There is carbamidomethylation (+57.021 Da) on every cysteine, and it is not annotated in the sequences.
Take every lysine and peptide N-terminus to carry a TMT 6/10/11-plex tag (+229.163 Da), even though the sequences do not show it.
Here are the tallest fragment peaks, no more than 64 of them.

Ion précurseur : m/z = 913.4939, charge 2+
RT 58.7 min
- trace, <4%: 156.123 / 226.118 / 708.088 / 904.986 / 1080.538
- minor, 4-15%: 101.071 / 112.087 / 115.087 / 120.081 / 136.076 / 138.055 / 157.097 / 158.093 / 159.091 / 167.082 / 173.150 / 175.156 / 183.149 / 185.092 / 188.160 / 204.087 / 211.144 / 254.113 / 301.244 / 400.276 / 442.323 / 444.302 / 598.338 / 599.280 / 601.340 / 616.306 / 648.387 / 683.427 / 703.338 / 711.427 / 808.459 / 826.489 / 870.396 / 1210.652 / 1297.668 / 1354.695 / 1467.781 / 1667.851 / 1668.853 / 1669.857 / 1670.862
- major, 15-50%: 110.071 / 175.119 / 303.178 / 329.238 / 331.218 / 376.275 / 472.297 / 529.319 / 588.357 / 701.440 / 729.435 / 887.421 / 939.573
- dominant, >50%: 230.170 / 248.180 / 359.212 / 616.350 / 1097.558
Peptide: ELGSIPLPSSPSEQR (confidence 0.99)
Explained intensity: 70%; Source protein: Syntaxin-12 (STX12, I3JAM2); Taxon: Oreochromis niloticus
Assigned peaks: 101.07 Imm-Q, 112.09 Imm-R-NH3, 157.10 int(PS-CO), 158.09 y1-NH3, 167.08 int(PS-H2O), 175.12 y1, 183.15 int(IP-CO), 185.09 int(PS), 211.14 int(IP), 230.17 intact tag, 303.18 y2, 331.22 a1, 359.21 b1, 444.30 a2, 472.30 b2, 529.32 b3, 588.36 a4, 598.34 b4-H2O, 599.28 y5-NH3, 616.31 y5, 616.35 b4, 701.44 a5, 703.34 y6, 711.43 b5-H2O, 729.44 b5, 826.49 b6, 870.40 y8-NH3, 887.42 y8, 904.99 precursor-NH3++, 939.57 b7, 1080.54 y10-NH3, 1097.56 y10, 1210.65 y11, 1297.67 y12, 1354.70 y13, 1467.78 y14

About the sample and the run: Derived from Oreochromis niloticus niloticus. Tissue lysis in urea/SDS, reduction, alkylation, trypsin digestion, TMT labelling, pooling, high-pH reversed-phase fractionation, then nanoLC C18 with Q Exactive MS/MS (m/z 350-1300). Conditions of this sample: fraction: 10. The digesting enzyme was trypsin. Mass spectrometer Q Exactive, fragmentation HCD.